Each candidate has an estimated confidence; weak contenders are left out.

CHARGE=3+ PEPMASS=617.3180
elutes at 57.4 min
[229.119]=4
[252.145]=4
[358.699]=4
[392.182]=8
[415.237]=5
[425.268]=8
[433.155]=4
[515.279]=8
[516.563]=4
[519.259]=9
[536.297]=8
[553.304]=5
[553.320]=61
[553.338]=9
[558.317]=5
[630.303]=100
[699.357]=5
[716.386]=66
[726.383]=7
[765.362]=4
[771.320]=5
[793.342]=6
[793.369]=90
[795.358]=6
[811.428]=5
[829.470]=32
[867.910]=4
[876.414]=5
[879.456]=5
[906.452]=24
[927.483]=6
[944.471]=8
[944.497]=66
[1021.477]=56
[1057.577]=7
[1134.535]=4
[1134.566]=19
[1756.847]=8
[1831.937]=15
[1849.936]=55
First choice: RLNMDYIDLYQIHR (prob. 99%)
Precursor error: +0.9 ppm
Bond coverage: 8 of 13
Stretches of unproven order: R1-M4, I12-R14
Peak identities:
[229.119]=4 [int ID]
[252.145]=4 [?]
[358.699]=4 [y5 2+]
[392.182]=8 [int DYI]
[415.237]=5 [y6 2+]
[425.268]=8 [y3]
[433.155]=4 [?]
[515.279]=8 [b4]
[516.563]=4 [?]
[519.259]=9 [?]
[536.297]=8 [y4-NH3]
[553.304]=5 [?]
[553.320]=61 [y4]
[553.338]=9 [?]
[558.317]=5 [?]
[630.303]=100 [b5]
[699.357]=5 [y5-NH3]
[716.386]=66 [y5]
[726.383]=7 [?]
[765.362]=4 [?]
[771.320]=5 [?]
[793.342]=6 [?]
[793.369]=90 [b6]
[795.358]=6 [?]
[811.428]=5 [?]
[829.470]=32 [y6]
[867.910]=4 [?]
[876.414]=5 [?]
[879.456]=5 [?]
[906.452]=24 [b7]
[927.483]=6 [y7-NH3]
[944.471]=8 [?]
[944.497]=66 [y7]
[1021.477]=56 [b8]
[1057.577]=7 [y8]
[1134.535]=4 [?]
[1134.566]=19 [b9]
[1756.847]=8 [?]
[1831.937]=15 [?]
[1849.936]=55 [parent]

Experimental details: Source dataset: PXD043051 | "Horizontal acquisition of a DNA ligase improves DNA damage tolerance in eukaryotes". Organism of origin: Adineta vaga. Sample conditions: material: whole animal soluble protein extract. Protein cleavage by trypsin. Acquired on timsTOF Pro.